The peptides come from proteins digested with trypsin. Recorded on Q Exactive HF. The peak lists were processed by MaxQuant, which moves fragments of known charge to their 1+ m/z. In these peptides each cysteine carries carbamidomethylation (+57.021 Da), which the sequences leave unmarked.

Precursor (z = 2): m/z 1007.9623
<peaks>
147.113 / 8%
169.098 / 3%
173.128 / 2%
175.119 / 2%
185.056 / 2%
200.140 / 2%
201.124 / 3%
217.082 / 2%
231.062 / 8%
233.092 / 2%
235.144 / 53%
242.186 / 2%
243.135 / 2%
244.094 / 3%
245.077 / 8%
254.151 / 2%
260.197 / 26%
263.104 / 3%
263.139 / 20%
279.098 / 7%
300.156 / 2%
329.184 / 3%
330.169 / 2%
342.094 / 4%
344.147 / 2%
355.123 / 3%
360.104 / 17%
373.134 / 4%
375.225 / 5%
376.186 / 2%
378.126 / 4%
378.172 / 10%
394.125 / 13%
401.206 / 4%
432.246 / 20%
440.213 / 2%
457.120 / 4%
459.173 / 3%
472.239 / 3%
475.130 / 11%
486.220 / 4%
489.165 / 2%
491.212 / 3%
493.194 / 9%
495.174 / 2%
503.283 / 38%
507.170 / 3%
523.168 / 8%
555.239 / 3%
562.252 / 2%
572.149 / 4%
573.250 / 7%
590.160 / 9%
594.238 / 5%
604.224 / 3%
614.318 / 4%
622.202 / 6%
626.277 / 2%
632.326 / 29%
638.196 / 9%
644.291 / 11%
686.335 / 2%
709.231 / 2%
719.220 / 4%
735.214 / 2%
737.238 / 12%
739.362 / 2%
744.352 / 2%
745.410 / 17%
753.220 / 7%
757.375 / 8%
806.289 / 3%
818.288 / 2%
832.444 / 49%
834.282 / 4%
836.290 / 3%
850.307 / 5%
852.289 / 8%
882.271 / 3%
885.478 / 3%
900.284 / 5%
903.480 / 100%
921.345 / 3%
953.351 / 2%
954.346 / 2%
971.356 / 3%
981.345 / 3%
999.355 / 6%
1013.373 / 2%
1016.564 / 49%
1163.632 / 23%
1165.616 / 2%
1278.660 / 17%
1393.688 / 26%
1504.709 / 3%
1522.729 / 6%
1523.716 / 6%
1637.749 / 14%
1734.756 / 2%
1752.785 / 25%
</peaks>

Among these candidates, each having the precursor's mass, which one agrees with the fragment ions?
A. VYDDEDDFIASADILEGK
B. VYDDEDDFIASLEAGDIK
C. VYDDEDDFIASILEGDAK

B = VYDDEDDFIASLEAGDIK. Match counts for b and y ions: 16 for A, 20 for B and 17 for C.

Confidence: very high, 99%
Ion assignments: 147.113 y1 | 173.128 internal SL-CO | 201.124 internal SL | 217.082 internal DE-CO | 231.062 internal DD | 235.144 a2 | 242.186 y2-H2O | 243.135 internal LE | 244.094 internal AGD | 245.077 internal DE | 260.197 y2 | 263.104 internal DF | 263.139 b2 | 279.098 internal YD | 330.169 internal SLE | 342.094 internal DDE-H2O | 360.104 internal DDE | 373.134 internal EAGD | 375.225 y3 | 376.186 internal DFI | 394.125 internal YDD | 401.206 internal ASLE | 432.246 y4 | 475.130 internal DDED | 491.212 internal DDFI | 493.194 b4 | 503.283 y5 | 507.170 internal EDDF | 523.168 internal YDDE | 604.224 b5-H2O | 614.318 y6-H2O | 632.326 y6 | 745.410 y7 | 832.444 y8 | 834.282 b7-H2O | 852.289 b7 | 903.480 y9 | 981.345 b8-H2O | 999.355 b8 | 1016.564 y10 | 1163.632 y11 | 1278.660 y12 | 1393.688 y13 | 1504.709 y14-H2O | 1522.729 y14 | 1637.749 y15 | 1752.785 y16